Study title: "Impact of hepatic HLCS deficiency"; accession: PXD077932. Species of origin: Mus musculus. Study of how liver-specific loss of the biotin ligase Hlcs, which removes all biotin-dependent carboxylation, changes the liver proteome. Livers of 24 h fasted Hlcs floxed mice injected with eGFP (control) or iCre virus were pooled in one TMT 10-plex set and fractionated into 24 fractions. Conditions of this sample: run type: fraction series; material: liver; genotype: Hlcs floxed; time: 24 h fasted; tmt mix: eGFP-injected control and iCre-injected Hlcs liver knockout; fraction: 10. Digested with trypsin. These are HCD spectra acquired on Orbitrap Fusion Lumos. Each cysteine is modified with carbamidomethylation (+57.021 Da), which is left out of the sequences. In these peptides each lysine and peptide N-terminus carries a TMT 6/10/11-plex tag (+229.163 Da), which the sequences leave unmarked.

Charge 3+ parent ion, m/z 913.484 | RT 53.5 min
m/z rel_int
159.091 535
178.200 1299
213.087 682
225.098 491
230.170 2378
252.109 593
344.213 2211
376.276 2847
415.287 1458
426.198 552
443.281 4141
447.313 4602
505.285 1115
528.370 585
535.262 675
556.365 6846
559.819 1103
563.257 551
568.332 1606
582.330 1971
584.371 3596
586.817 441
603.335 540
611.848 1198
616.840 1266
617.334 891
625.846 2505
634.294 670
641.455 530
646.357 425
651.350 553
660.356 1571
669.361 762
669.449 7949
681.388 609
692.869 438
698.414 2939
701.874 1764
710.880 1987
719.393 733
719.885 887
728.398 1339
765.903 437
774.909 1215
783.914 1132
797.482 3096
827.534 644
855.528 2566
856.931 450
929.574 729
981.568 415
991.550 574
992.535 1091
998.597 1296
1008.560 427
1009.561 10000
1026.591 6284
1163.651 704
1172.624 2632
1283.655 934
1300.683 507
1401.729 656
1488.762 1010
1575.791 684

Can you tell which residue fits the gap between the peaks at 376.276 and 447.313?
The peaks are 71.037 apart, matching alanine (A) with residue mass 71.037.

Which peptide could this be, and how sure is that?
1. NVIIWGNHSSTQYPDVNHAK [99%]

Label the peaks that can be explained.
376.28  y1
447.31  y2
584.37  y3
698.41  y4
797.48  y5
1009.56  y7
505.29  y7^2
1172.62  y8
586.82  y8^2
1300.68  y9
1401.73  y10
1488.76  y11
1575.79  y12
856.93  y13^2
344.21  b1
443.28  b2
556.37  b3
669.45  b4
855.53  b5
1026.59  b7
1163.65  b8
582.33  b8^2
625.85  b9^2
669.36  b10^2
719.89  b11^2
783.91  b12^2
681.39  y4-NH3
991.55  y7-H2O
992.54  y7-NH3
1283.66  y9-NH3
616.84  b9-H2O^2
617.33  b9-NH3^2
660.36  b10-H2O^2
710.88  b11-H2O^2
774.91  b12-H2O^2
415.29  a2
528.37  a3
641.46  a4
827.53  a5
998.60  a7
213.09  PD internal
225.10  HS internal
252.11  NH internal
426.20  PDVN internal
563.26  PDVNH internal
634.29  PDVNHA internal
159.09  immonium W
230.17  tag ion

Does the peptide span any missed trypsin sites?
It has none.

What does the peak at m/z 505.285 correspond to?
The signal at m/z 505.285 is annotated y7^2: the last 7 residues (PDVNHAK), charge 2+.

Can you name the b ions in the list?
b1, b2, b3, b4, b5, b7, b8, b9, b10, b11 and b12.

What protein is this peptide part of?
Malate dehydrogenase, cytoplasmic (Mdh1, P14152), residues 180 to 199.